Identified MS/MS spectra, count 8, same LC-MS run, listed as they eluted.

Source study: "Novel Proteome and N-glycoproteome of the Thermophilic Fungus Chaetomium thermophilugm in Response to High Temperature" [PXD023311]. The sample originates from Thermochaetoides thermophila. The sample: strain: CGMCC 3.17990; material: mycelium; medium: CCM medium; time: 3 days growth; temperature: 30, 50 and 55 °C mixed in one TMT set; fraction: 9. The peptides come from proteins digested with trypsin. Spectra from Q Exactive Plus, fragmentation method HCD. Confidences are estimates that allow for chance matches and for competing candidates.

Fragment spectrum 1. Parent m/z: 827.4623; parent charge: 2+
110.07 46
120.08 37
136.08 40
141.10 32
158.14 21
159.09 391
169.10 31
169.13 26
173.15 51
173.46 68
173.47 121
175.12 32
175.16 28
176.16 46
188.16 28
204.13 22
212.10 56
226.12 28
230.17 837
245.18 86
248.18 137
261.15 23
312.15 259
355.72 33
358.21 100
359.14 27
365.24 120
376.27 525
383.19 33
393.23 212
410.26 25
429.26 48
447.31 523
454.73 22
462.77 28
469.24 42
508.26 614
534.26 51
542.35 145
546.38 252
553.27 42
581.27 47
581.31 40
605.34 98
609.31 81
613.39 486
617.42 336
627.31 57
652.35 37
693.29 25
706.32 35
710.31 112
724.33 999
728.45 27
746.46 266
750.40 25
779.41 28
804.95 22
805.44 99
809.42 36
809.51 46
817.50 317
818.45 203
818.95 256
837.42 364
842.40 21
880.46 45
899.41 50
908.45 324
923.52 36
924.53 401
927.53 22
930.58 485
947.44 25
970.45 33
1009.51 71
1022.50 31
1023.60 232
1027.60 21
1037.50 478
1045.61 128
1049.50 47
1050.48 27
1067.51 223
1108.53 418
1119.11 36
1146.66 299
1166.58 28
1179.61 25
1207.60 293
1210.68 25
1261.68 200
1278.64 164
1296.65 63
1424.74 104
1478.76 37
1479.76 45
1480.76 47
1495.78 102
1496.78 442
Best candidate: [TMT6plex]-YDTDLAEAVAK[TMT6plex]
Confidence: 90%
Mass error: +4.4 ppm
Cleavages seen: 10 of 10
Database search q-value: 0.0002
Identified fragments:
y1: 376.27
y2: 447.31
y3: 546.38
y4: 617.42
y5: 746.46
y6: 817.50
y7: 930.58
y8: 1045.61
y9: 1146.66
y10: 1261.68
b1: 393.23
b2: 508.26
b3: 609.31
b4: 724.33
b5: 837.42
b6: 908.45
b7: 1037.50
b8: 1108.53
b9: 1207.60
b10: 1278.64
y5-H2O: 728.45
y8-H2O: 1027.60
b4-H2O: 706.32
a1: 365.24
a3: 581.31
a5: 809.42
a6: 880.46
a7: 1009.51
a9: 1179.61
prec-H2O++: 818.45
immonium Y: 136.08
intact tag: 230.17
prec-H2O++ isotope: 818.95

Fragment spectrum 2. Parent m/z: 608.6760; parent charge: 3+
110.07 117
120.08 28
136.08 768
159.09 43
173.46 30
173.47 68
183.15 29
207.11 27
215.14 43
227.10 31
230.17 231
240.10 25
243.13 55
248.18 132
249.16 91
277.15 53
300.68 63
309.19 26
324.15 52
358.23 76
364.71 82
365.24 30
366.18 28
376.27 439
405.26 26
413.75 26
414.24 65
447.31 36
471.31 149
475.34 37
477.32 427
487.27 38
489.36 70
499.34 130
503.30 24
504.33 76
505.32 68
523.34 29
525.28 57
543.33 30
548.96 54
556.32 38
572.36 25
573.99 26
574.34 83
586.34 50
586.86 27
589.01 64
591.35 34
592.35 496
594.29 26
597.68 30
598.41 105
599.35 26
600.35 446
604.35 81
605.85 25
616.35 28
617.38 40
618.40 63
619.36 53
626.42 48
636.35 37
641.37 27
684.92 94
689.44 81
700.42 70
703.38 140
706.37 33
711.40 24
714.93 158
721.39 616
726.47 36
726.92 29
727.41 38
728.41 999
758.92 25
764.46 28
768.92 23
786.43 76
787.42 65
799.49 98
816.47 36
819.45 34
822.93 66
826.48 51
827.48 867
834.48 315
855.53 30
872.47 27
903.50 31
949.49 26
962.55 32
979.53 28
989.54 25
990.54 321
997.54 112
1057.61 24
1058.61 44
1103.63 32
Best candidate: [TMT6plex]-QLEQVYLEDTK[TMT6plex]
Confidence: 99%
Mass error: -1.1 ppm
Cleavages seen: 10 of 10
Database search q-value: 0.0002
Identified fragments:
y1: 376.27
y2: 477.32
y3: 592.35
y4: 721.39
y5: 834.48
y6: 997.54
b1: 358.23
b2: 471.31
b3: 600.35
b4: 728.41
b5: 827.48
b6: 990.54
b7: 1103.63
y3-H2O: 574.34
y4-H2O: 703.38
y5-H2O: 816.47
y6-H2O: 979.53
a3: 572.36
a4: 700.42
a5: 799.49
a6: 962.55
internal LE-CO: 215.14
internal LE: 243.13
internal YL-CO: 249.16
internal YL: 277.15
immonium Y: 136.08
intact tag: 230.17
Looks chimeric with: [TMT6plex]-DAALWYEQDGAK[TMT6plex], 3+, precursor 608.99. Ions: y2 447.31, b3 487.27, y3 504.33, y4 619.36, b5 786.43, b6 949.49

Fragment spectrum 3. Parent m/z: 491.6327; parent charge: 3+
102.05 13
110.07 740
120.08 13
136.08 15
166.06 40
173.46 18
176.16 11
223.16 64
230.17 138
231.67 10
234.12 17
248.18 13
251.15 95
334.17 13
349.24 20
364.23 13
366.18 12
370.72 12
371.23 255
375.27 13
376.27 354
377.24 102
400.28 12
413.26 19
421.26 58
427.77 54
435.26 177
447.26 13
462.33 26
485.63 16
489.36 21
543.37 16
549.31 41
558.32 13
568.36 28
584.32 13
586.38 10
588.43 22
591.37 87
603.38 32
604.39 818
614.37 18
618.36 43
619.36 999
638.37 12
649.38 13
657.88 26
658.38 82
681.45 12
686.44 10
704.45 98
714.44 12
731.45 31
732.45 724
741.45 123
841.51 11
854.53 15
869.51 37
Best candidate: [TMT6plex]-FIEIHLDK[TMT6plex]
Confidence: 99%
Mass error: -2.8 ppm
Cleavages seen: 5 of 7
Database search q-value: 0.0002
Identified fragments:
y1: 376.27
y3: 604.39
y4: 741.45
y4++: 371.23
y5: 854.53
y5++: 427.77
b1: 377.24
b3: 619.36
b4: 732.45
b5: 869.51
b5++: 435.26
b7++: 549.31
y3-H2O: 586.38
b4-H2O: 714.44
a1: 349.24
a2: 462.33
a3: 591.37
a4: 704.45
a5: 841.51
prec-H2O+++: 485.63
internal IH-CO: 223.16
internal IH: 251.15
internal IHL: 364.23
internal HLD: 366.18
immonium E: 102.05
immonium H: 110.07
immonium F: 120.08
intact tag: 230.17

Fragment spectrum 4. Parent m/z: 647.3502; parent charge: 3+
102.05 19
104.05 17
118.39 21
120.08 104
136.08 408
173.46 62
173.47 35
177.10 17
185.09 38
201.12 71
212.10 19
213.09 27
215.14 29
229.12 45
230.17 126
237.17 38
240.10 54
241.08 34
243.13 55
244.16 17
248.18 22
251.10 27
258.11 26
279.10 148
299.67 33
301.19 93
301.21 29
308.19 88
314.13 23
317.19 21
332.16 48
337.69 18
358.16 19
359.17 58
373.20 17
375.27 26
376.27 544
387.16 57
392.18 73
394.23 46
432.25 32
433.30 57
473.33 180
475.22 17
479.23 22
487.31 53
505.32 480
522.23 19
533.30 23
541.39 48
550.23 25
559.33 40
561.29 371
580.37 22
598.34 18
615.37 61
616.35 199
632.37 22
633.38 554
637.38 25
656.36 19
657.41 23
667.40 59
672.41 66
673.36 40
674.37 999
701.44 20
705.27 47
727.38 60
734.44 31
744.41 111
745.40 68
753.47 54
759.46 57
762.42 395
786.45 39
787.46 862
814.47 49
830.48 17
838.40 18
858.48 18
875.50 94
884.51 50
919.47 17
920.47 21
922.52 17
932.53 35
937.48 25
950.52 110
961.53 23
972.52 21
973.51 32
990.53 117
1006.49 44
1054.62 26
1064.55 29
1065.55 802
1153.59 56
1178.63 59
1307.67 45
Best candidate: [TMT6plex]-AMELIYDLEQEK[TMT6plex]
Confidence: 99%
Mass error: -4.7 ppm
Cleavages seen: 11 of 11
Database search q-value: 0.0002
Identified fragments:
y1: 376.27
y2: 505.32
y3: 633.38
y3++: 317.19
y4: 762.42
y5: 875.50
y6: 990.53
y7: 1153.59
b1: 301.21
b2: 432.25
b3: 561.29
b4: 674.37
b5: 787.46
b6: 950.52
b7: 1065.55
b8: 1178.63
b9: 1307.67
y2-H2O: 487.31
y2-H2O++: 244.16
y3-H2O: 615.37
y3-NH3: 616.35
y3-H2O++: 308.19
y4-H2O: 744.41
y4-NH3: 745.40
y4-NH3++: 373.20
y5-NH3: 858.48
y6-H2O: 972.52
y6-NH3: 973.51
b4-H2O: 656.36
a3: 533.30
a5: 759.46
a6: 922.52
internal DL-CO: 201.12
internal EL-CO: 215.14
internal DL: 229.12
internal EQ-H2O: 240.10
internal EL: 243.13
internal YD-CO: 251.10
internal EQ: 258.11
internal YD: 279.10
internal DLE: 358.16
internal IYD: 392.18
immonium E: 102.05
immonium M: 104.05
immonium Y: 136.08
intact tag: 230.17
Looks chimeric with: [TMT6plex]-SIEIPYPAVFWAC[Carbamidomethyl]R, 3+, precursor 646.68. Ions: b3 559.33, b4 672.41, y6 838.40, b6 932.53, y8 1006.49

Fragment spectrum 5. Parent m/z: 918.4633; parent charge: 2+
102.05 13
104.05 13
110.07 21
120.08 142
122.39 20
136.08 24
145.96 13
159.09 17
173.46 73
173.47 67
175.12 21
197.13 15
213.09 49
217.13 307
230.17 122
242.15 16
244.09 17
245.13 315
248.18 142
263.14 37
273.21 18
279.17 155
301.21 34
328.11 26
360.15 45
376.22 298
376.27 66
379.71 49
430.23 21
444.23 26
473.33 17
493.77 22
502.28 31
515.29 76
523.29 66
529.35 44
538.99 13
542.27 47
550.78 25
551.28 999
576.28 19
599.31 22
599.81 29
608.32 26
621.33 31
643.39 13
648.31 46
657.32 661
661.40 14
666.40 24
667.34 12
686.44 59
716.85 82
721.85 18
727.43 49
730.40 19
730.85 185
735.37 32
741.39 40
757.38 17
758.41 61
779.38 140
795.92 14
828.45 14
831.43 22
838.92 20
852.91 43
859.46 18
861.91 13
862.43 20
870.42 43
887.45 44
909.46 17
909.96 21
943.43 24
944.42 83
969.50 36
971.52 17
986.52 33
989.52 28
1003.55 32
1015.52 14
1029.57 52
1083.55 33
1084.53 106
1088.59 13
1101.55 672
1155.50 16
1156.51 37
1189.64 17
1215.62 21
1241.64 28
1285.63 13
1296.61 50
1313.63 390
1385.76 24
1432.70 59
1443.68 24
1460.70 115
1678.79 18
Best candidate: [TMT6plex]-AWRDEVDPDFPFI
Confidence: 99%
Mass error: +1.5 ppm
Cleavages seen: 10 of 12
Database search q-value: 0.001
Identified fragments:
y2: 279.17
y3: 376.22
y4: 523.29
y6: 735.37
b1: 301.21
b3: 643.39
b4: 758.41
b5: 887.45
b6: 986.52
b6++: 493.77
b7: 1101.55
b7++: 551.28
b9: 1313.63
b9++: 657.32
b10: 1460.70
b10++: 730.85
b11++: 779.38
b12++: 852.91
b4-NH3: 741.39
b5-NH3: 870.42
b6-NH3: 969.50
b7-H2O: 1083.55
b7-NH3: 1084.53
b7-H2O++: 542.27
b9-NH3: 1296.61
b9-H2O++: 648.31
b10-NH3: 1443.68
b10-H2O++: 721.85
a1: 273.21
a5: 859.46
a9: 1285.63
a10: 1432.70
prec-H2O++: 909.46
internal DP: 213.09
internal FP-CO: 217.13
internal FP: 245.13
internal DPD: 328.11
internal PDF: 360.15
immonium E: 102.05
immonium F: 120.08
immonium W: 159.09
intact tag: 230.17
prec-H2O++ isotope: 909.96

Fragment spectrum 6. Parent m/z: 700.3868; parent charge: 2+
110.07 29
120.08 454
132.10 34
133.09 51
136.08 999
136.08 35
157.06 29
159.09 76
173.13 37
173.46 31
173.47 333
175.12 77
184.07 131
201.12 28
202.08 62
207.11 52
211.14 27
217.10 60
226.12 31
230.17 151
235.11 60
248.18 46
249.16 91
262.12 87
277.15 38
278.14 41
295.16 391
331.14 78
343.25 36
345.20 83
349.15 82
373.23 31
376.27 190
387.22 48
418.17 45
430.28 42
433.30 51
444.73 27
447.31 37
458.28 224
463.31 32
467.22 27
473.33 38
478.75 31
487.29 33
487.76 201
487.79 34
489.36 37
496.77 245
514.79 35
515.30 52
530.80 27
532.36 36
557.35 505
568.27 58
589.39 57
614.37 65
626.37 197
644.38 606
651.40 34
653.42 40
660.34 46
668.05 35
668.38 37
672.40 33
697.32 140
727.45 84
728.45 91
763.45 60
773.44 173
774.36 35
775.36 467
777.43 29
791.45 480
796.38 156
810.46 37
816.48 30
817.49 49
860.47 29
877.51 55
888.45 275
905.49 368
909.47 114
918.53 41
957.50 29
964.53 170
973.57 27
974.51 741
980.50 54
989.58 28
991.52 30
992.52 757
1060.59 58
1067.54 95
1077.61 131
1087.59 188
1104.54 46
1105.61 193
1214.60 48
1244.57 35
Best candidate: [TMT6plex]-DIVSFNSLYL
Confidence: 99%
Mass error: -0.5 ppm
Cleavages seen: 9 of 9
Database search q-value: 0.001
Identified fragments:
y1: 132.10
y2: 295.16
b1: 345.20
b2: 458.28
b3: 557.35
b4: 644.38
b5: 791.45
b6: 905.49
b7: 992.52
b8: 1105.61
y2-H2O: 277.15
b4-H2O: 626.37
b5-H2O: 773.44
b7-H2O: 974.51
b8-H2O: 1087.59
a2: 430.28
a5: 763.45
a7: 964.53
a8: 1077.61
internal SL-CO: 173.13
internal NS-H2O: 184.07
internal SL: 201.12
internal NS: 202.08
internal SF-CO: 207.11
internal SF-H2O: 217.10
internal SF: 235.11
internal FN: 262.12
internal SFN-H2O: 331.14
internal SFN: 349.15
immonium F: 120.08
immonium Y: 136.08
intact tag: 230.17

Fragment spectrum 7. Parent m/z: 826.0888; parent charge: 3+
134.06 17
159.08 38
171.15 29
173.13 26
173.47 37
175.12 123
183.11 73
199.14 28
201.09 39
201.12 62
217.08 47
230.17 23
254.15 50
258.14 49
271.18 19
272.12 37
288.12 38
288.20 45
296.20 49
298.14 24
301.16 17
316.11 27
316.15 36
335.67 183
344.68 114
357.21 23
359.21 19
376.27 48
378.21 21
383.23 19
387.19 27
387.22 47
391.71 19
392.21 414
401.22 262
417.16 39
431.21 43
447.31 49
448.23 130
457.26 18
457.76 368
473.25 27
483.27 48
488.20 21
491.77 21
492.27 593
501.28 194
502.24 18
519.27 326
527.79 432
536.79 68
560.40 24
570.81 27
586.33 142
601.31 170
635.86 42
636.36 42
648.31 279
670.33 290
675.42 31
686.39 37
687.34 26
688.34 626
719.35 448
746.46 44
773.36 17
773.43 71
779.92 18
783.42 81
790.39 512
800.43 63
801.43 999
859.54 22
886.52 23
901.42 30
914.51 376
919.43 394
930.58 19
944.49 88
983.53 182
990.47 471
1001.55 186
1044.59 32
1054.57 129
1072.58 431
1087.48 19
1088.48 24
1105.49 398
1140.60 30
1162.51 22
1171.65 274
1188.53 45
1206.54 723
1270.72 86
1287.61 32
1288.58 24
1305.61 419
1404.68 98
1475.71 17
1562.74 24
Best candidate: [TMT6plex]-EGGQSLISAVVTDAEAAEAC[Carbamidomethyl]LR
Confidence: 99%
Mass error: -1.3 ppm
Cleavages seen: 20 of 21
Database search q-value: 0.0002
Identified fragments:
y1: 175.12
y2: 288.20
y3: 448.23
y4: 519.27
y5: 648.31
y6: 719.35
y7: 790.39
y8: 919.43
y9: 990.47
y10: 1105.49
y11: 1206.54
y12: 1305.61
y13: 1404.68
y14: 1475.71
y15: 1562.74
b1: 359.21
b3: 473.25
b4: 601.31
b5: 688.34
b6: 801.43
b7: 914.51
b8: 1001.55
b9: 1072.58
b10: 1171.65
b11: 1270.72
y2-NH3: 271.18
y3-NH3: 431.21
y4-NH3: 502.24
y5-NH3++: 316.15
y7-NH3: 773.36
y7-NH3++: 387.19
y8-H2O: 901.42
y10-H2O: 1087.48
y11-H2O: 1188.53
y12-H2O: 1287.61
y12-NH3: 1288.58
b5-H2O: 670.33
b6-H2O: 783.42
b8-H2O: 983.53
b9-H2O: 1054.57
a6: 773.43
a7: 886.52
a9: 1044.59
internal SA: 159.08
internal VV-CO: 171.15
internal SL-CO: 173.13
internal SL-H2O: 183.11
internal VV: 199.14
internal AE: 201.09
internal SL: 201.12
internal TD: 217.08
internal SAV: 258.14
internal AEA: 272.12
internal TDA: 288.12
internal DAE: 316.11
internal SAVV: 357.21
internal TDAE: 417.16
intact tag: 230.17
y10-H2O isotope: 1088.48

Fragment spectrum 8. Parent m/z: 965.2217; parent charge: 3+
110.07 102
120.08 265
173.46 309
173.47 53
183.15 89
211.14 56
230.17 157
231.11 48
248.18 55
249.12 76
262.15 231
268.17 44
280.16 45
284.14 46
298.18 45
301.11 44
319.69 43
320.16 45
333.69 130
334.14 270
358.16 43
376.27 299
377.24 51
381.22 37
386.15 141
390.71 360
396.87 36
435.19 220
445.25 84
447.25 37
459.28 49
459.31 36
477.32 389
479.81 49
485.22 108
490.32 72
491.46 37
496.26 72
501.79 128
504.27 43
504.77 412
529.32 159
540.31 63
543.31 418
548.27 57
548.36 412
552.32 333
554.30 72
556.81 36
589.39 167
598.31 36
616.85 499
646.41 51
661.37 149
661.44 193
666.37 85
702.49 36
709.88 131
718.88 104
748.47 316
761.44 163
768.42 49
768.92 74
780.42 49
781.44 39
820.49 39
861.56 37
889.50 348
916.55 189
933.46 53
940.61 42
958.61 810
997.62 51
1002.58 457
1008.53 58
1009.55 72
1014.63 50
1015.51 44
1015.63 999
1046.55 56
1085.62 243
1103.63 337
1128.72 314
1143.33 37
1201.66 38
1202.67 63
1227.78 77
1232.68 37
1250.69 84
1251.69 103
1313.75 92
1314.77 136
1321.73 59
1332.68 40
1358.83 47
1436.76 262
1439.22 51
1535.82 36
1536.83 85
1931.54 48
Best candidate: [TMT6plex]-FLVGDQLTFADVMVLGPLSLATK[TMT6plex]
Confidence: 99%
Mass error: -0.3 ppm
Cleavages seen: 22 of 22
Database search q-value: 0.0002
Identified fragments:
y1: 376.27
y2: 477.32
y3: 548.36
y4: 661.44
y5: 748.47
y6: 861.56
y7: 958.61
y7++: 479.81
y8: 1015.63
y9: 1128.72
y10: 1227.78
y11: 1358.83
y21++: 1202.67
b1: 377.24
b2: 490.32
b3: 589.39
b4: 646.41
b5: 761.44
b6: 889.50
b7: 1002.58
b8: 1103.63
b9: 1250.69
b10: 1321.73
b11: 1436.76
b12: 1535.82
y2-H2O: 459.31
y7-H2O: 940.61
y8-H2O: 997.62
b8-H2O: 1085.62
b9-H2O: 1232.68
internal PL-CO: 183.15
internal PL: 211.14
internal VM: 231.11
internal TF: 249.12
internal LGP: 268.17
internal PLS-H2O: 280.16
internal PLS: 298.18
internal GDQ: 301.11
internal TFA: 320.16
internal FAD: 334.14
internal TFAD: 435.19
immonium F: 120.08
intact tag: 230.17
b9 isotope: 1251.69